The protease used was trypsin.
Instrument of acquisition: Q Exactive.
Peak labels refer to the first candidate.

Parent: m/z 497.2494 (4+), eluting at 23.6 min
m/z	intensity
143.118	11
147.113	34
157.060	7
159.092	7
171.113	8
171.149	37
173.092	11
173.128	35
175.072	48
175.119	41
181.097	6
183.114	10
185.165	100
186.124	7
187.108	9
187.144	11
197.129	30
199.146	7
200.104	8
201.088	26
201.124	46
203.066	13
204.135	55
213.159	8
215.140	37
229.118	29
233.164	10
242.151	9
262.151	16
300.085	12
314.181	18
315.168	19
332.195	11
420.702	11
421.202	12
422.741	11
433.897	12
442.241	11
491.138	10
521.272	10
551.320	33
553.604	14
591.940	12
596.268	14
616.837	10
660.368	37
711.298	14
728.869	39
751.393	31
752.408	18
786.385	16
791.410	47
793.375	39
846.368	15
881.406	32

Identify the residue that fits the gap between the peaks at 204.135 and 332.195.
The interval measures 128.060 and matches glutamine (Q), residue mass 128.059.

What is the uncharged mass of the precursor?
1984.968 Da. Working: subtract the proton mass 1.00728 from the m/z, then multiply by 4.

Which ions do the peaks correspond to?
147.113,y1 +K
204.135,y2 +G
332.195,y3 +Q
660.368,y6 +SLQ
791.410,y7 +M
728.869,y13(2+)
786.385,y14(2+) +D
553.604,y15(3+) +S
591.940,y16(3+) +D
213.159,b2 +VL
186.124,y2-18
187.108,y2-17
314.181,y3-18
315.168,y3-17
442.241,y4-18
185.165,a2

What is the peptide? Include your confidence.
VLDSDGSDRLHMSLQQGK
Probability: 0.99

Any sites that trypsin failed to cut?
1, located after R9.

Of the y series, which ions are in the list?
y1, y2, y3, y6, y7, y13, y14, y15 and y16.